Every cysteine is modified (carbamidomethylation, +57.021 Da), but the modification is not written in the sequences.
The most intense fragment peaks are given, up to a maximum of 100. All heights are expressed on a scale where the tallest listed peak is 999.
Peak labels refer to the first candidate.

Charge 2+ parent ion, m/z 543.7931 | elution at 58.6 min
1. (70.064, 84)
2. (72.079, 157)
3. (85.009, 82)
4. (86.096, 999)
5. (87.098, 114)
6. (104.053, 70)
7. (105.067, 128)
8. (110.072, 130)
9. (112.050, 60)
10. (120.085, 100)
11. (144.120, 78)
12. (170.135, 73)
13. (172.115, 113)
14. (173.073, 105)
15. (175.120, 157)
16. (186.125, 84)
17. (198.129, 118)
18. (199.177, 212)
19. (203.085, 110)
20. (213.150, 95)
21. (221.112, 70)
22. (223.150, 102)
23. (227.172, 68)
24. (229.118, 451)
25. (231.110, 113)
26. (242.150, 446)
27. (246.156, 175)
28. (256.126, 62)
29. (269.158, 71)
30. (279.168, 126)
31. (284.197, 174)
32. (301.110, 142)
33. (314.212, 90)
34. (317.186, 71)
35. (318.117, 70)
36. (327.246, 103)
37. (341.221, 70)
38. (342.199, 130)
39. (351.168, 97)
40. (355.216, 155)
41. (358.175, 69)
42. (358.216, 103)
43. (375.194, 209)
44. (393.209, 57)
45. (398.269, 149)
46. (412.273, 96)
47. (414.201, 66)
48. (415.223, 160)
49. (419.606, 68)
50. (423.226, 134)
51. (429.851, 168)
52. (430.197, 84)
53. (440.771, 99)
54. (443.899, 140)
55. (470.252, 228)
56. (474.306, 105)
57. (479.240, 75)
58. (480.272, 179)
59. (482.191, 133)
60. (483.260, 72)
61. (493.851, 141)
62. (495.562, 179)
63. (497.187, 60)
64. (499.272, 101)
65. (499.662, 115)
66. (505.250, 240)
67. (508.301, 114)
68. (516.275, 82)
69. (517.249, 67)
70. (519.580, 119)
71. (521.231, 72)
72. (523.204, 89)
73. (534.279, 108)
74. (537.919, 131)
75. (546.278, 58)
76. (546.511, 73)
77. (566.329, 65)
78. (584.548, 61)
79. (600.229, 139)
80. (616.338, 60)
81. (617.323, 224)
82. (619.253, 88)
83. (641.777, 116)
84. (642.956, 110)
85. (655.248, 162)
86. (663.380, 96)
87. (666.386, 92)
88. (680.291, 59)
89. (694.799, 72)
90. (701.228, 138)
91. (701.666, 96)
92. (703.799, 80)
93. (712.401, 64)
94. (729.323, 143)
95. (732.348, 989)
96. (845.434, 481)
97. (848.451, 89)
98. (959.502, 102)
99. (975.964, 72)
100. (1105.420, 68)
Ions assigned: 175.12 y1 +R, 246.16 y2 +A, 375.19 y3 +E, 617.32 y5 +LE, 732.35 y6 +D, 845.43 y7 +I, 423.23 y7^2, 242.15 b3 +AGL, 470.25 b5 +ID, 712.40 b7 +LE, 358.18 y3-17, 499.27 y9-18^2, 284.20 internal GLI, 342.20 internal LID, 86.10 immonium L/I
Top candidate: AGLIDLEEAR (prob. 0.99)
Mods: none | Calculated monoisotopic mass: 1085.5717 Da | Share of listed intensity explained: 34% | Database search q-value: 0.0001 | Source protein: NADH oxidase (noxA1, I3RAZ3) | Protein positions: 367-376 | Protein's organism: Haloferax mediterranei | Precursor neutral mass: 1085.572 Da | Residues the ladder does not order: A1-L3, L6-E7

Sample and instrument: The sample analysed here came from Haloferax mediterranei ATCC 33500. Membrane pellet solubilised with Triton X-100, enriched by DEAE-Sepharose then Q-Sepharose; TCA precipitation, reduction, alkylation, trypsin in-solution digestion, C18 desalting; Agilent 1290 LC with AdvanceBio peptide mapping column, 6550 QTOF, positive ESI, Auto MS/MS top 20. Conditions of this sample: strain: R-4 (ATCC 33500); material: membrane fraction (detergent micelles); genotype: wild type; treatment: anaerobic with 50 mM nitrate (denitrifying); time: 6 days anaerobic incubation; medium: 20% salt water with 0.5% yeast extract; extract: Triton X-100 solubilised membrane proteins; method: reversed-phase peptide LC, positive ESI QTOF, Auto MS/MS. Enzymatic digestion was performed using trypsin. Tandem mass spectra were obtained by CID.